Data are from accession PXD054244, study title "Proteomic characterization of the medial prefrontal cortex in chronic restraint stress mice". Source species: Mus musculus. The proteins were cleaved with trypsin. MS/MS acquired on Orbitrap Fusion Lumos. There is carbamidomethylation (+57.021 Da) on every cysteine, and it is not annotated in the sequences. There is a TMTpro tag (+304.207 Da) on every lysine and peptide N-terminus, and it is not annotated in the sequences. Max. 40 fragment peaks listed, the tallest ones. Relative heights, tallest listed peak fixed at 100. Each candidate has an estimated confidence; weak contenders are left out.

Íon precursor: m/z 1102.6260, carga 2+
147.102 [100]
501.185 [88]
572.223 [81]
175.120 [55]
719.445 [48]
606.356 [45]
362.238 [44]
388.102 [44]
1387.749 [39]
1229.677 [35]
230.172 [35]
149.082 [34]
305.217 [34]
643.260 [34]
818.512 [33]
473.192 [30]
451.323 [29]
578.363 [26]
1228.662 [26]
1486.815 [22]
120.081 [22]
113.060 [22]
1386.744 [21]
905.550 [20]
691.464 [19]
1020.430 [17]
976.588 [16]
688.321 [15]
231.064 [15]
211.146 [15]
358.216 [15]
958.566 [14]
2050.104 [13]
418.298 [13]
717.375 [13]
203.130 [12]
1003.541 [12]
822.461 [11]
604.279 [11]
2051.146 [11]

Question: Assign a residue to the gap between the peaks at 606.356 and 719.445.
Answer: The interval measures 113.089 and matches leucine or isoleucine (L/I), residue mass 113.084.

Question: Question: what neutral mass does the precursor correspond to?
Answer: Mass (neutral) 2203.237 Da, computed as (m/z − 1.00728) × 2.

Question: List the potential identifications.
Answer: GPFLVSAPLSTIINWER
Probability: 0.99

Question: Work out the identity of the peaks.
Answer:
m/z 175.120: y_1
m/z 604.279: y_4
m/z 717.375: y_5
m/z 1228.662: y_10
m/z 1386.744: y_12
m/z 362.238: b_1
m/z 606.356: b_3
m/z 719.445: b_4
m/z 818.512: b_5
m/z 905.550: b_6
m/z 976.588: b_7
m/z 958.566: b_7-H2O
m/z 578.363: a_3
m/z 358.216: PFL internal
m/z 120.081: immonium F
m/z 305.217: cleaved tag

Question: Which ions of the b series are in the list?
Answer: b1, b3, b4, b5, b6 and b7.